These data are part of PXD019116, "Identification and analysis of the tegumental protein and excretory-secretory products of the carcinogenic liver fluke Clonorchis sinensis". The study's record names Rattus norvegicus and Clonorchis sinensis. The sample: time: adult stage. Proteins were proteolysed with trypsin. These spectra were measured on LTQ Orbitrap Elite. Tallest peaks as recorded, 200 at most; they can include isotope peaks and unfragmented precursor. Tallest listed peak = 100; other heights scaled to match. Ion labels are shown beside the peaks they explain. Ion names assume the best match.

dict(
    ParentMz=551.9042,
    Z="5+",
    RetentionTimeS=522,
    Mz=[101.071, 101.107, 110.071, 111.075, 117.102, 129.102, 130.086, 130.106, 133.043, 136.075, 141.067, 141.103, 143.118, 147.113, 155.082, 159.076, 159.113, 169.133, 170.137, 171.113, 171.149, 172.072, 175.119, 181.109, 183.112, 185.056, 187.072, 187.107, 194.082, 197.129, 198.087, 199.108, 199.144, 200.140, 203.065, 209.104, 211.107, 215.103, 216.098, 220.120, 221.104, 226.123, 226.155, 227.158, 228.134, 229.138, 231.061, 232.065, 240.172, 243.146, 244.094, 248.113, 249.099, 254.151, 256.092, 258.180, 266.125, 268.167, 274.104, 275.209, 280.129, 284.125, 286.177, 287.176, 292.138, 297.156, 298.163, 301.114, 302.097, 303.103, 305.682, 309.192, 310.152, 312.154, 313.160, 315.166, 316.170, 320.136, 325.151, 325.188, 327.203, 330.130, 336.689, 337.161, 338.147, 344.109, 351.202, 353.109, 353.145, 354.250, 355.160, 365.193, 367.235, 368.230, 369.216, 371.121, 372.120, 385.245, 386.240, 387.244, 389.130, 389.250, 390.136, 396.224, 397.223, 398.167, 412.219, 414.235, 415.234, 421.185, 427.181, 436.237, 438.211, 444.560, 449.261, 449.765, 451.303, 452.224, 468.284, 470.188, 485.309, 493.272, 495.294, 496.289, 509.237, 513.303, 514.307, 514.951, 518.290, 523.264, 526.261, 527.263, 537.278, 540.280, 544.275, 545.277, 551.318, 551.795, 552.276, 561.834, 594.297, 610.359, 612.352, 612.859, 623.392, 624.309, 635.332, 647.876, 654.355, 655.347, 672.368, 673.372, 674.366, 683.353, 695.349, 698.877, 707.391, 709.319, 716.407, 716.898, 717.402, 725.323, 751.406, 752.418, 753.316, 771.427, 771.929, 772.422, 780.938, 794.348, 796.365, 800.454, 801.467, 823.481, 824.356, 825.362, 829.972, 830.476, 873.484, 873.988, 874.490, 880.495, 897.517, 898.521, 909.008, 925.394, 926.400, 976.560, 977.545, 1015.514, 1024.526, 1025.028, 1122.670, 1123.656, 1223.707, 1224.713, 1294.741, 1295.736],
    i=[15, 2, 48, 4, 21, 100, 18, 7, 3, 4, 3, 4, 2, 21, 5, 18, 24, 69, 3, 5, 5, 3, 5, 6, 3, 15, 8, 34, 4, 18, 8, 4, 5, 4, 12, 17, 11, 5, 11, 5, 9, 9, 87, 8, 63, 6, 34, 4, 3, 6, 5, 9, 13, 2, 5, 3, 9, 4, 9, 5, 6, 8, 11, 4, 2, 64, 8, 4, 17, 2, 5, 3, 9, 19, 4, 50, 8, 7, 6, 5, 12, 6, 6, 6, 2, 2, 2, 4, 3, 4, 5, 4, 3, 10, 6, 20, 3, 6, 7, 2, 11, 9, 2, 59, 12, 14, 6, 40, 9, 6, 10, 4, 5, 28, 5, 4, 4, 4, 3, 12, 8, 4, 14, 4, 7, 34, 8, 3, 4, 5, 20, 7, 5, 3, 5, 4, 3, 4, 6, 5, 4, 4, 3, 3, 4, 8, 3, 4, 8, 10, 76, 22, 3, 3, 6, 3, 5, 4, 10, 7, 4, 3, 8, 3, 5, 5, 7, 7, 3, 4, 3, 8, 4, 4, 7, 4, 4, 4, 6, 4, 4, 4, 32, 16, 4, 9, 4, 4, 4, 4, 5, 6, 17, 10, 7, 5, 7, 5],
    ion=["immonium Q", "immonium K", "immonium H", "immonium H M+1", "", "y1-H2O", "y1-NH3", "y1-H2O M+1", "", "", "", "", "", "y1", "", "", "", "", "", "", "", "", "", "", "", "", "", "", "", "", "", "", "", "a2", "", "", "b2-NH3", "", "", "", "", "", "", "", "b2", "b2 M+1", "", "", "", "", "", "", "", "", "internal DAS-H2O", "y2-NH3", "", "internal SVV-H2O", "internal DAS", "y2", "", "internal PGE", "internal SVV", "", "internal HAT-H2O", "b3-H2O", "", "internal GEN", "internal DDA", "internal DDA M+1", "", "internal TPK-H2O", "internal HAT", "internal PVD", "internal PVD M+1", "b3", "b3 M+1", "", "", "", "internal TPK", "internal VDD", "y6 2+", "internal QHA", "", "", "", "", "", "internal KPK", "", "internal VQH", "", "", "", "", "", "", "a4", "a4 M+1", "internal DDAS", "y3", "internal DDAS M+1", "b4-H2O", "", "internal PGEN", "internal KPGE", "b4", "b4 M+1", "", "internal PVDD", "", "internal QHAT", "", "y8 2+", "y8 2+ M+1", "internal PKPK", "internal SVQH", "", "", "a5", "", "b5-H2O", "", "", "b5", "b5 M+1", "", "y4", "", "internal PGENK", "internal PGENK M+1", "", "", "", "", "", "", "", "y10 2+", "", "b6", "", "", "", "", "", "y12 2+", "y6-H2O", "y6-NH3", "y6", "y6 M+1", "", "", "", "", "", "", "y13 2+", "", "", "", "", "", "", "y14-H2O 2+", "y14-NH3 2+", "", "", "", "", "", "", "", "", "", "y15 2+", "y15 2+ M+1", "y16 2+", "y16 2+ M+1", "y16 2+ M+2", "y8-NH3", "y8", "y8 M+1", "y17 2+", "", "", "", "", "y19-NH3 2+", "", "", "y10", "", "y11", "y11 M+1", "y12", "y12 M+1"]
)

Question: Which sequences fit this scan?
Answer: VQSVVPVDDASVQHATPKPKPGENKK (almost certain, 99%)

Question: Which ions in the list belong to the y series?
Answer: y1, y2, y3, y4, y6, y8, y10, y11, y12, y13, y15, y16 and y17.

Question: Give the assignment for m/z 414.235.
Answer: Peak m/z 414.235 -> b4: the first 4 residues (VQSV), charge 1+.

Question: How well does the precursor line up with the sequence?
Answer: Calculated m/z 551.9006 implies an error of +6.6 ppm.

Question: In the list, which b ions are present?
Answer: b2, b3, b4, b5 and b6.